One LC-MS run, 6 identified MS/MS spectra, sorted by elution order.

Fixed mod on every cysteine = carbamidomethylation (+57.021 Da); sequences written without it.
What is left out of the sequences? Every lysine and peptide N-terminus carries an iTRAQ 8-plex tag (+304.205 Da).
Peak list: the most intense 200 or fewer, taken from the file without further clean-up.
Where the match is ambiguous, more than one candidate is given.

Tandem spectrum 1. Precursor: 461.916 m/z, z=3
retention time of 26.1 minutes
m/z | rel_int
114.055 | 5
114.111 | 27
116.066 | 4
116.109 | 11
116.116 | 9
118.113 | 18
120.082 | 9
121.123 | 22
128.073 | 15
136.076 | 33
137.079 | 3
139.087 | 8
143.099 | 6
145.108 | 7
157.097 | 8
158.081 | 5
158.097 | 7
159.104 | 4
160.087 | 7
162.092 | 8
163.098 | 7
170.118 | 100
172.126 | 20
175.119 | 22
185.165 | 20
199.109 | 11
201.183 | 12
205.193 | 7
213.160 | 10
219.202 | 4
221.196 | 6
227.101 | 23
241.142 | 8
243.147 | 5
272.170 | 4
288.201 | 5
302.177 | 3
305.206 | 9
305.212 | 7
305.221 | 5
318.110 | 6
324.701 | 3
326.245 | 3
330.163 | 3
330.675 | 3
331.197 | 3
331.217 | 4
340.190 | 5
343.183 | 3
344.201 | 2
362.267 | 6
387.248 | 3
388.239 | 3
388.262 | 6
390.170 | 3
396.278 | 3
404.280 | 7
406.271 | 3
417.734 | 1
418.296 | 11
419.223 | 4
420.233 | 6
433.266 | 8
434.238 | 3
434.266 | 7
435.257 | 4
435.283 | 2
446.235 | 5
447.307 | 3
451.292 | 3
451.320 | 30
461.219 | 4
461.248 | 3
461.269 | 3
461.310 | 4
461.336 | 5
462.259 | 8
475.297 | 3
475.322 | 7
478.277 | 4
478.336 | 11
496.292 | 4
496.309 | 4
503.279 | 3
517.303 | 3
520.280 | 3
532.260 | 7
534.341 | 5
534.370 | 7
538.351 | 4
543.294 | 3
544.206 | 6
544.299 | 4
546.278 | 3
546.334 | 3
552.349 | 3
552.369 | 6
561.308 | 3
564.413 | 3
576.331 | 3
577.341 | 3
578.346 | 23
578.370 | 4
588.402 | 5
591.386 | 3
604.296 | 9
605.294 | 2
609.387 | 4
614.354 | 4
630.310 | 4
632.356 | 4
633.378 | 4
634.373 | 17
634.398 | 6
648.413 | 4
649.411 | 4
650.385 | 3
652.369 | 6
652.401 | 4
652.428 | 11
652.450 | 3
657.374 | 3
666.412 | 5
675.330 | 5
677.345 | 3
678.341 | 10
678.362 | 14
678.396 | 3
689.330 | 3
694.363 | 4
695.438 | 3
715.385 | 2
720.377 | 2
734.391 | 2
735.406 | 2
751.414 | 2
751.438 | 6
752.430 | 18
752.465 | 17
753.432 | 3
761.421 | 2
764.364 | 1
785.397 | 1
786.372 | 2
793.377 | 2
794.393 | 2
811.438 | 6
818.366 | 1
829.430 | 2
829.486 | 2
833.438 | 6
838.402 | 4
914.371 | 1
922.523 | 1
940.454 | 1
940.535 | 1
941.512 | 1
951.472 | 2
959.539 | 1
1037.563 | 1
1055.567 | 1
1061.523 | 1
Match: QLYEEEIR
Confidence: 90%
Peak identities:
175.119,y1
288.201,y2
546.278,y4
675.330,y5
838.402,y6
951.472,y7
433.266,b1
136.076,immonium Y
305.212,intact tag
114.111,reporter
116.109,reporter
116.116,reporter
118.113,reporter
137.079,immonium Y 13C

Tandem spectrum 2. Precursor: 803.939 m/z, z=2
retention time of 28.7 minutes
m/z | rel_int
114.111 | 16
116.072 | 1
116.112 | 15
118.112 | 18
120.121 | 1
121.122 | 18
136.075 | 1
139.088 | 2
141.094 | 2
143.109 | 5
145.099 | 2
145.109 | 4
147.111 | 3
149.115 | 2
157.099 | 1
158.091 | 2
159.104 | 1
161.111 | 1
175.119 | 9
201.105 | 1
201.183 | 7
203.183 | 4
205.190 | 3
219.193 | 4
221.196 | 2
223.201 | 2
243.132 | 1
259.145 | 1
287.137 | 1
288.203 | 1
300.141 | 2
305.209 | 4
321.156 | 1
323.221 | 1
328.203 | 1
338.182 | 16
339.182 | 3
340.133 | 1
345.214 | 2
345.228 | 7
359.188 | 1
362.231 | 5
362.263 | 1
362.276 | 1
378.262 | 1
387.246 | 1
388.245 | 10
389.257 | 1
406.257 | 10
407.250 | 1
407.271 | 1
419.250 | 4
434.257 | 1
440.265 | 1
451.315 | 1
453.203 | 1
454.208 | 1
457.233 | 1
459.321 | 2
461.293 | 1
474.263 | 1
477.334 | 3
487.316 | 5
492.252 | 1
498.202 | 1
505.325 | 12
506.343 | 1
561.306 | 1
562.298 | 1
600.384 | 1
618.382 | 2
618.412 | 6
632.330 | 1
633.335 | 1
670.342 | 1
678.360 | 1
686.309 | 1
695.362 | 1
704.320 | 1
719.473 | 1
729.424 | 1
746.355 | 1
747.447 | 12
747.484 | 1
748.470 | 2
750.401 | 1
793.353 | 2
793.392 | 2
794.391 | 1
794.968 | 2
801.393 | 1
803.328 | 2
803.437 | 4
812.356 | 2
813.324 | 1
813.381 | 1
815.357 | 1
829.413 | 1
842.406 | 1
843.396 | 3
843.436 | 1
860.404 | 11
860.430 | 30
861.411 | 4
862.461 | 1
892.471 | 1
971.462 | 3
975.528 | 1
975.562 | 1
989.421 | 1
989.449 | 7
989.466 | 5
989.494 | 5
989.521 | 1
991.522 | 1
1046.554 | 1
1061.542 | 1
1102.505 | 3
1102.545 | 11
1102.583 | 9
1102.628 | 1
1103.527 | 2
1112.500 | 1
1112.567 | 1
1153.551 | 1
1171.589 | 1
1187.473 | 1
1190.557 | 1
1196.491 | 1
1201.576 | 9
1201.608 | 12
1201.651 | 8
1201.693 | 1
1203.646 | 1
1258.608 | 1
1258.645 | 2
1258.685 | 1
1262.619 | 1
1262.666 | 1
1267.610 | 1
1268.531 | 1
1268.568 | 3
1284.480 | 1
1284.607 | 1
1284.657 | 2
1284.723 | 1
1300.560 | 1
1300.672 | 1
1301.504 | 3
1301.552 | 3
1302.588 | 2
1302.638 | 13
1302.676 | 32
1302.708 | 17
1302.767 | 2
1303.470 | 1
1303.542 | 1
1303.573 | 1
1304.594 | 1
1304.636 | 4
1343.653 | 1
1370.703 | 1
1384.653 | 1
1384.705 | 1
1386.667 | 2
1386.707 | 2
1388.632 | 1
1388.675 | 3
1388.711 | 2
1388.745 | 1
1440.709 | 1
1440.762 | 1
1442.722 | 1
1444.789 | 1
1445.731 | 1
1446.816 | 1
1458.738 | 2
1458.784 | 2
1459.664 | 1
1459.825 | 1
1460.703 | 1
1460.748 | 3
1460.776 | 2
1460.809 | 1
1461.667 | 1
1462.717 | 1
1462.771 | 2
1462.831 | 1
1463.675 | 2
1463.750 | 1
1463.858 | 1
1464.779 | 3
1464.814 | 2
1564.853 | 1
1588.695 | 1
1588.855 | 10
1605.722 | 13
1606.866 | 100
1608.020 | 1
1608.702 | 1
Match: TVIEPMASEGLR
Confidence: 99%
Protein: Calcium-transporting ATPase (ATP2B1, A0ABI7X7K9)
Residues: 635-646
Peak identities:
175.119,y1
288.203,y2
345.228,y3
474.263,y4
561.306,y5
632.330,y6
860.430,y8
989.466,y9
1102.545,y10
1201.608,y11
406.257,b1
505.325,b2
618.412,b3
747.447,b4
975.528,b6
1262.666,b9
158.091,y1-NH3
328.203,y3-NH3
457.233,y4-NH3
746.355,y7-NH3
842.406,y8-H2O
843.396,y8-NH3
971.462,y9-H2O
487.316,b2-H2O
378.262,a1
477.334,a2
1606.866,precursor
305.209,intact tag
114.111,reporter
116.112,reporter
118.112,reporter
120.121,reporter
121.122,reporter
633.335,y6 13C

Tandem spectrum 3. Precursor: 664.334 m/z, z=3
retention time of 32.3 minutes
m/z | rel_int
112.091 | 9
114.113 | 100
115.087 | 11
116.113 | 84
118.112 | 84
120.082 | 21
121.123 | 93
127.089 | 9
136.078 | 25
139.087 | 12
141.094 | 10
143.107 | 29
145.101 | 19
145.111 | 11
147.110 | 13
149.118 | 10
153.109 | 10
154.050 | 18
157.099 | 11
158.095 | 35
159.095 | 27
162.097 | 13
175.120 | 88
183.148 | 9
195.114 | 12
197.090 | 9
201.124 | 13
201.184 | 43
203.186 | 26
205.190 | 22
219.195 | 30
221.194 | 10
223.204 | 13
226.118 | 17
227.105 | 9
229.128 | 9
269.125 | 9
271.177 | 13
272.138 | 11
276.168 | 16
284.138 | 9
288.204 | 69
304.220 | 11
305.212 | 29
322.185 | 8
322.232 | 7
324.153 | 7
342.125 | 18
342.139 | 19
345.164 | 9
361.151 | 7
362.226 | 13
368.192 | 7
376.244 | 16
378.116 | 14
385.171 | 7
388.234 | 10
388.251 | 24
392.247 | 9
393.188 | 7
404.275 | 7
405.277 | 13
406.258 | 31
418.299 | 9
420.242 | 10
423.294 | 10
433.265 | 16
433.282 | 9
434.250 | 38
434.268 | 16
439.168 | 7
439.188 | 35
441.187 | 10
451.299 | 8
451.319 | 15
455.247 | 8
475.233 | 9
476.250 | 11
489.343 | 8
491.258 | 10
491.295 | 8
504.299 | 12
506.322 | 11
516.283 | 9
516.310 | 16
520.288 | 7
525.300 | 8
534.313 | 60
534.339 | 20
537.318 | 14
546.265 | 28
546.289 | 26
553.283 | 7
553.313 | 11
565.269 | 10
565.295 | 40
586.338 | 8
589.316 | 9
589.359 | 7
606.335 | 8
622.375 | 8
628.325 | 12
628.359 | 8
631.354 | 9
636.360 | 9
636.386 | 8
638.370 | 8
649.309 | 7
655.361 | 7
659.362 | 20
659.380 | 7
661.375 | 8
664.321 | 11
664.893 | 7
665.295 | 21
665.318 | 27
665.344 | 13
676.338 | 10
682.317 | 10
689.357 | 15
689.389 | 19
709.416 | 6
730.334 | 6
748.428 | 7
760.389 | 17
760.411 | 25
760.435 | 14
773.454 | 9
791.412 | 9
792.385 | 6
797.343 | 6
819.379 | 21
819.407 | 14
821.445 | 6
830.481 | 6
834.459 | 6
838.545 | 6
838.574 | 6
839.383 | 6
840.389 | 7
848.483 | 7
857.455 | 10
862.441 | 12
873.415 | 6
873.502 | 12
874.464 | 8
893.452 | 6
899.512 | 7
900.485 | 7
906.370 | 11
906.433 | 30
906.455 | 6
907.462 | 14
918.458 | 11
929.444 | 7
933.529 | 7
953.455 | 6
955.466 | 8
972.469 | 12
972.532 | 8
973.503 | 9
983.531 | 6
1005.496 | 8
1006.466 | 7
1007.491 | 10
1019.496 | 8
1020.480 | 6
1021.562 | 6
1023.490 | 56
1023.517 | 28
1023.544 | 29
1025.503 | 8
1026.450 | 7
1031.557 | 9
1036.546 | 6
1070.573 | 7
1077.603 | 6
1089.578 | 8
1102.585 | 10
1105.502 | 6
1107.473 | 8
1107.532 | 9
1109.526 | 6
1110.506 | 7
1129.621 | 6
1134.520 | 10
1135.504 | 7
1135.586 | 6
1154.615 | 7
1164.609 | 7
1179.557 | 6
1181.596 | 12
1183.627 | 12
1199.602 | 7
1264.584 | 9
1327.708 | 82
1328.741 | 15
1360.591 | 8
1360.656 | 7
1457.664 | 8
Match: TQPPEDISCIAWNR
Confidence: 99%
Protein: Protein transport protein Sec31A (SEC31A, A0ABI7YAX8)
Residues: 165-178
Peak identities:
175.120,y1
475.233,y3
546.265,y4
659.362,y5
819.379,y6
906.433,y7
1019.496,y8
1134.520,y9
1360.591,y11
1457.664,y12
406.258,b1
534.313,b2
631.354,b3
857.455,b5
972.469,b6
158.095,y1-NH3
272.138,y2-NH3
516.310,b2-H2O
955.466,b6-NH3
506.322,a2
114.113,reporter
116.113,reporter
118.112,reporter

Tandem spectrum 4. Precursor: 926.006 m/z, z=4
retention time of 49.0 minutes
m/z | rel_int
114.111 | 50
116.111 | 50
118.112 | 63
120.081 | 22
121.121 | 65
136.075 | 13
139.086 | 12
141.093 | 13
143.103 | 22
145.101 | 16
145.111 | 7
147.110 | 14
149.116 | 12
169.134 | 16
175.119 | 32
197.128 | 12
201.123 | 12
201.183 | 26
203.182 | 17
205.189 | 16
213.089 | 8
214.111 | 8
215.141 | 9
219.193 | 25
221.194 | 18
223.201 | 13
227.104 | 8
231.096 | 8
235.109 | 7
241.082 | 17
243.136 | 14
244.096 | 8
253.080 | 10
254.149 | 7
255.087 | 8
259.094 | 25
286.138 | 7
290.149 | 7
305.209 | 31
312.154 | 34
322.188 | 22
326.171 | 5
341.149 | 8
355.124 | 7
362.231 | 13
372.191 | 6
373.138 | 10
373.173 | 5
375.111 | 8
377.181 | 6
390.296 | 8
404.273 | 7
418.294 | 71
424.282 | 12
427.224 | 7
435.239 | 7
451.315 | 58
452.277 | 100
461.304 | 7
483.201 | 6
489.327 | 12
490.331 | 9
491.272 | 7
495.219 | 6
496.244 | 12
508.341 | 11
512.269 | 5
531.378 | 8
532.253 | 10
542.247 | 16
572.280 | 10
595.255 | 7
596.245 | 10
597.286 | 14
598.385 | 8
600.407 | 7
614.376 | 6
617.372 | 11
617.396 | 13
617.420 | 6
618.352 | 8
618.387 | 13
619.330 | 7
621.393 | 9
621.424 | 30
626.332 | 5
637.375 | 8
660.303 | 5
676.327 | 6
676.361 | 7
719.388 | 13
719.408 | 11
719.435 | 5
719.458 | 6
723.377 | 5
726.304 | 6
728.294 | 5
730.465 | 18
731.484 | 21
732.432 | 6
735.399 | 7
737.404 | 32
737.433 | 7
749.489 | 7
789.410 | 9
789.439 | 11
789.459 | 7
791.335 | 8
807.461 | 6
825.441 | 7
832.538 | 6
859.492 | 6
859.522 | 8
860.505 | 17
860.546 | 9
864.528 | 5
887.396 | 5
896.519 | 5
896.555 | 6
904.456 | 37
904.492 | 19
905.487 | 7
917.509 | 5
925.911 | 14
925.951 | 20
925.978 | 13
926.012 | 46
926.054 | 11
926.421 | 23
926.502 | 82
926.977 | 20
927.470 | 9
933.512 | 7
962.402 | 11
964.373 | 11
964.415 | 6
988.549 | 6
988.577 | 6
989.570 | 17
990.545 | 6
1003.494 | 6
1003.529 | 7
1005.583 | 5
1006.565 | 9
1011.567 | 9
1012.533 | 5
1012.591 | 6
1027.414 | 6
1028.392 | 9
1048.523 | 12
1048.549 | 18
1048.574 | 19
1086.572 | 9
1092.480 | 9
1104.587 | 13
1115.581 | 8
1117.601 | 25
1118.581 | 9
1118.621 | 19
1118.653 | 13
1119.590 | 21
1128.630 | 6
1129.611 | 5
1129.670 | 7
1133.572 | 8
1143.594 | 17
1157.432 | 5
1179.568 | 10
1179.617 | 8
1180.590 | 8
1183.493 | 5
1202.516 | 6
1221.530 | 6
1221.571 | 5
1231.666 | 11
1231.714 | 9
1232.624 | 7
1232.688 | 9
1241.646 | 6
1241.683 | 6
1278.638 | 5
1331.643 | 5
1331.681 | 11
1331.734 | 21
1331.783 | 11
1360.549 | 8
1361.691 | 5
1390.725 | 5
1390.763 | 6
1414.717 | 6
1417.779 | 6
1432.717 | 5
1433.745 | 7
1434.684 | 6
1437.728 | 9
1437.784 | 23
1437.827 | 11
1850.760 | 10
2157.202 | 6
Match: GEGAGIDVTGAVTLPGVSGNISLPEVAAGGLEGK
Confidence: 90%
Protein: AHNAK nucleoprotein (AHNAK, A0ABI8ARF9)
Residues: 375-408
Peak identities:
451.315,y1
508.341,y2
637.375,y3
1006.565,y8
362.231,b1
491.272,b2
619.330,b4
676.361,b5
789.439,b6
904.456,b7
1003.529,b8
1104.587,b9
1232.624,b11
1331.734,b12
789.459,y5-H2O
988.577,y8-H2O
989.570,y8-NH3
1390.763,y27-NH3++
1086.572,b9-H2O
1143.594,b10-H2O
1414.717,b13-H2O
305.209,intact tag
114.111,reporter
116.111,reporter
118.112,reporter
121.121,reporter

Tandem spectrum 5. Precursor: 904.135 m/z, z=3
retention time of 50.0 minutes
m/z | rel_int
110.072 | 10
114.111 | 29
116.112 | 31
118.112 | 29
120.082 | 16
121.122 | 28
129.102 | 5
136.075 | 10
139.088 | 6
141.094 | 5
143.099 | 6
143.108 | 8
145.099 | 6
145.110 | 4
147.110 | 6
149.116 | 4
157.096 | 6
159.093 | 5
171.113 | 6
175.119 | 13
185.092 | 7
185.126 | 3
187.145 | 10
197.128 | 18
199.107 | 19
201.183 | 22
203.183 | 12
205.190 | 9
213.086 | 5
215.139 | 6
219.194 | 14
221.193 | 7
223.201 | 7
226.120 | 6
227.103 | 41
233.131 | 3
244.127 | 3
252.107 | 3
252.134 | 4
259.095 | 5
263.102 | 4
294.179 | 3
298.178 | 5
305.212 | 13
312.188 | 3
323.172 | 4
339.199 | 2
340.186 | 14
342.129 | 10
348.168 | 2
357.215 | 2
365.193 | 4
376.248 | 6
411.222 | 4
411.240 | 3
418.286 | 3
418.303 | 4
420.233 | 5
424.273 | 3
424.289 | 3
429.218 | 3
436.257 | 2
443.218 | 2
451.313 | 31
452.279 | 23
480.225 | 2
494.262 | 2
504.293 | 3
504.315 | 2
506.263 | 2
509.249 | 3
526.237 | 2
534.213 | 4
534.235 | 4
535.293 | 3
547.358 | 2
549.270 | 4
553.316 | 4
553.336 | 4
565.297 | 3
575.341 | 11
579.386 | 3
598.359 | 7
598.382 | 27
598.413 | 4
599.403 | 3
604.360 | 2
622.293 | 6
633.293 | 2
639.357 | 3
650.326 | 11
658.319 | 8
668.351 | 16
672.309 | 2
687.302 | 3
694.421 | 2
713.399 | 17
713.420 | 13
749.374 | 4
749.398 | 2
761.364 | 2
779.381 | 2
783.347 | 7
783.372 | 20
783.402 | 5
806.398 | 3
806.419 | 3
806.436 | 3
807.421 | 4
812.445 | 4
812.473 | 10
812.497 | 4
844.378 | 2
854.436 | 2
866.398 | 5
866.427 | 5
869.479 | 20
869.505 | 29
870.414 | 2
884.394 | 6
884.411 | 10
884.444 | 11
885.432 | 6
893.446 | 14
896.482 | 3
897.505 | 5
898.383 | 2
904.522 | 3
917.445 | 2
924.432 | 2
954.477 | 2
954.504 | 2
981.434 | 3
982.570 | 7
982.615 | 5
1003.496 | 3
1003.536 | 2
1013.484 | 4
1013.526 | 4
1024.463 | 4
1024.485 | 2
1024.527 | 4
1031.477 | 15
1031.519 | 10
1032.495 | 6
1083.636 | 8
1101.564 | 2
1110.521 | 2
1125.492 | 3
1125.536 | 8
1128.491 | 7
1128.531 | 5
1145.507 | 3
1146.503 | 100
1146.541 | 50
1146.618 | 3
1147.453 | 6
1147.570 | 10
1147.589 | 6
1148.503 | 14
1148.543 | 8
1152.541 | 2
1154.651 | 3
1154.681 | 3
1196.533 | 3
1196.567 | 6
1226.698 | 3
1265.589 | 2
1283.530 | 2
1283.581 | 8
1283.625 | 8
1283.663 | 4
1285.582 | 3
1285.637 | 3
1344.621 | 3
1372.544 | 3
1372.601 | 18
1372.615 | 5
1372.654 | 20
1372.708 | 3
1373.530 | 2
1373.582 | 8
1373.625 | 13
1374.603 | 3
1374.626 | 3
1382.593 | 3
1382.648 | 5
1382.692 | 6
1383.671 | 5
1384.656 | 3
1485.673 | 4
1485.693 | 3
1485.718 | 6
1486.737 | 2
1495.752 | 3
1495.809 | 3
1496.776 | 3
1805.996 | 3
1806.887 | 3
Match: FTDDTFDPELAATIGVDFK
Confidence: 99%
Protein: Ras-related protein Rab-18 (RAB18, A0ABI7XQJ9)
Residues: 28-46
Peak identities:
451.313,y1
598.382,y2
713.420,y3
357.215,y3++
812.473,y4
869.505,y5
982.570,y6
1083.636,y7
1154.681,y8
452.279,b1
553.336,b2
668.351,b3
783.372,b4
884.444,b5
1031.519,b6
1146.541,b7
1372.615,b9
1485.718,b10
604.360,y9-H2O++
1013.526,y16-NH3++
866.427,b5-H2O
1013.484,b6-H2O
1128.531,b7-H2O
424.289,a1
1003.496,a6
1344.621,a9
226.120,internal AAT-H2O
244.127,internal AAT
340.186,internal PEL
342.129,internal DPE
411.222,internal PELA
305.212,intact tag
114.111,reporter
116.112,reporter
118.112,reporter
121.122,reporter

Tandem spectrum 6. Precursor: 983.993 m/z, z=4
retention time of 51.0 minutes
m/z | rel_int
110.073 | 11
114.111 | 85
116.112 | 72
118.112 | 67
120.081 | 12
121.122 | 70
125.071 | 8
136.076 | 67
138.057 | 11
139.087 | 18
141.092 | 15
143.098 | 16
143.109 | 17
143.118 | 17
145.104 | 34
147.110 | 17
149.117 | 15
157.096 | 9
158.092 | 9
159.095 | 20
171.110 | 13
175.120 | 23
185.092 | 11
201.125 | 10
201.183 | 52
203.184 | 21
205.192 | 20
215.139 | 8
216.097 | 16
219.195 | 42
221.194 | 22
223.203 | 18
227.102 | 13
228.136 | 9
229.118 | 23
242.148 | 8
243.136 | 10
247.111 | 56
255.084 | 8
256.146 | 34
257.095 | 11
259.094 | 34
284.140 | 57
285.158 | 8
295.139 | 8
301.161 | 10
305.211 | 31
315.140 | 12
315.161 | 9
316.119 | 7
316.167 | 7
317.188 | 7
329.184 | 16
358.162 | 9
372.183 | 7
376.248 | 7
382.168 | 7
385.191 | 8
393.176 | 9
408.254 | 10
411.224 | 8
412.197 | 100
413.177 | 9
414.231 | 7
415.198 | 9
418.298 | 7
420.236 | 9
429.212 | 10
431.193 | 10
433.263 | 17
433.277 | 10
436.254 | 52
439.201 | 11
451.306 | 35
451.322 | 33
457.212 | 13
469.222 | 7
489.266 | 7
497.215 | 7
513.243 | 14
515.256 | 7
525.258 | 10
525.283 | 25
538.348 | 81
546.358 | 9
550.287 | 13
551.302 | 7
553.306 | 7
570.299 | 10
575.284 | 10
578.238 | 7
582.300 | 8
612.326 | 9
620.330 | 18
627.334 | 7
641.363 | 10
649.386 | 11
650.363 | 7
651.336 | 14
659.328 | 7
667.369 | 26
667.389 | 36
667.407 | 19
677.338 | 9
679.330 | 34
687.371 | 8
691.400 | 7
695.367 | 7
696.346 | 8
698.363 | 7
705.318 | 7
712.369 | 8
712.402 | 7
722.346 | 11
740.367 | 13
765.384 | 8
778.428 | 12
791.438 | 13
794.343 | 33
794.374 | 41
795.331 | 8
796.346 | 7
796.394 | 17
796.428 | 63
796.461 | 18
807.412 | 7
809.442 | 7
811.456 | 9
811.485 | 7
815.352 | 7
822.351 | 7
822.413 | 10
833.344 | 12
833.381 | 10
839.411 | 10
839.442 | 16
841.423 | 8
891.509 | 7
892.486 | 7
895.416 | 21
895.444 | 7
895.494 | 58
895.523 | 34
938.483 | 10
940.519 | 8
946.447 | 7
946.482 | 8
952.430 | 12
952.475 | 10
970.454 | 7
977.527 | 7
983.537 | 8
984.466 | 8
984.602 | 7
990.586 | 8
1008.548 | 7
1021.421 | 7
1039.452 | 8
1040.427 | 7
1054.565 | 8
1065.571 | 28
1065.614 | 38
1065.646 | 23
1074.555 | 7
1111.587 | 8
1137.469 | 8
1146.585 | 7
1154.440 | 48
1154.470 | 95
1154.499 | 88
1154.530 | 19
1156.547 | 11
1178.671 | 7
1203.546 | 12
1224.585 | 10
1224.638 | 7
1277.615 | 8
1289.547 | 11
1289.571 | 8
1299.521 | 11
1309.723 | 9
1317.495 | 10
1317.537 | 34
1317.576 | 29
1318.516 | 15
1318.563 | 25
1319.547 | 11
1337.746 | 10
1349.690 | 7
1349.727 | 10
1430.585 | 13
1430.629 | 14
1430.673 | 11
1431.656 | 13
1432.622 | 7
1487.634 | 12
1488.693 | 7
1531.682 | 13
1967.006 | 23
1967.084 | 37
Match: MNEDTGSDYITPWQLSQVVDGGGIGIVEESK
Confidence: 99%
Protein: Prostaglandin reductase 2 (PTGR2, A0ABI8A830)
Residues: 114-144
Peak identities:
451.322,y1
538.348,y2
667.389,y3
796.428,y4
895.494,y5
1065.614,y7
1178.671,y8
1349.727,y11
436.254,b1
550.287,b2
679.330,b3
794.374,b4
895.416,b5
952.430,b6
1039.452,b7
1154.499,b8
1317.576,b9
1430.629,b10
1531.682,b11
649.386,y3-H2O
650.363,y3-NH3
778.428,y4-H2O
990.586,y6-H2O
1137.469,b8-NH3
1299.521,b9-H2O
408.254,a1
651.336,a3
358.162,internal VEE
412.197,internal PWQ
414.231,internal SQVV
513.243,internal TPWQ
515.256,internal WQLS
525.283,internal PWQL
740.367,internal PWQLSQ
136.076,immonium Y
305.211,intact tag
114.111,reporter
116.112,reporter
118.112,reporter
121.122,reporter

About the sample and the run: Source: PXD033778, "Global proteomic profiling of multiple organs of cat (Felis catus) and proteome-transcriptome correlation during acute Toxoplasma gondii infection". Organism(s): Felis catus. Tissue lysed in urea/thiourea, trypsin digestion, 8-plex iTRAQ labelling, SCX into 20 fractions, nanoLC on C18, TripleTOF 5600 data-dependent acquisition. Sample details: time: 7 days post-infection. Proteins were subjected to digestion with trypsin. For these measurements the instrument was TripleTOF 5600.